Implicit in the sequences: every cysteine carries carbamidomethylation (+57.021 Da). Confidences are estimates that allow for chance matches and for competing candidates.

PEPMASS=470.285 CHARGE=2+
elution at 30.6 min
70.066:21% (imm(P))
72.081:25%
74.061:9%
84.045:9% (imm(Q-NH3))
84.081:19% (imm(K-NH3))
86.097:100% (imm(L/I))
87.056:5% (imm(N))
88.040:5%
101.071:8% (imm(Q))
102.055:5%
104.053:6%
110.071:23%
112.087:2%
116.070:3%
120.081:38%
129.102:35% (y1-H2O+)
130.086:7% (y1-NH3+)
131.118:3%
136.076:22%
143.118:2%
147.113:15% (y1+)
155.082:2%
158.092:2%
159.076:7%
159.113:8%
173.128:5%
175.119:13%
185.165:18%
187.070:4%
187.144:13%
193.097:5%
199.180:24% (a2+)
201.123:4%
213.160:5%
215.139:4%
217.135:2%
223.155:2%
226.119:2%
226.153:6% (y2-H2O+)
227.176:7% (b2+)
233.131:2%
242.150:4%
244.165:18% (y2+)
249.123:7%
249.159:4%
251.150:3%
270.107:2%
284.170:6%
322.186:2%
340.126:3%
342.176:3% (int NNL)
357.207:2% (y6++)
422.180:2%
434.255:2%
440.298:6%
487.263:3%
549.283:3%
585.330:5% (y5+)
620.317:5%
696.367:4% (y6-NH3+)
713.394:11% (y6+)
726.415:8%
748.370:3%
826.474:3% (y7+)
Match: ILQNNLPK
Certainty: secure
Modifications: none
Elemental formula: C42H74N12O12
Theoretical neutral mass: 938.5549 Da
Matched intensity: 50%
Protein match: Vacuolar protein sorting-associated protein 53 homolog (A0A7M7G5K0)
Residues: 514-521
Species: Nasonia vitripennis

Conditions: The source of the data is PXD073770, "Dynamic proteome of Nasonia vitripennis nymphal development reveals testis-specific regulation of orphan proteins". The sample is from Nasonia vitripennis. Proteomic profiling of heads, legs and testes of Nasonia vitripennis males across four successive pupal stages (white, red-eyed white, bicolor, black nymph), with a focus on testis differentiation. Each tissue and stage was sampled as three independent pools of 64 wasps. For digestion, trypsin was used. Instrument: Q Exactive HF.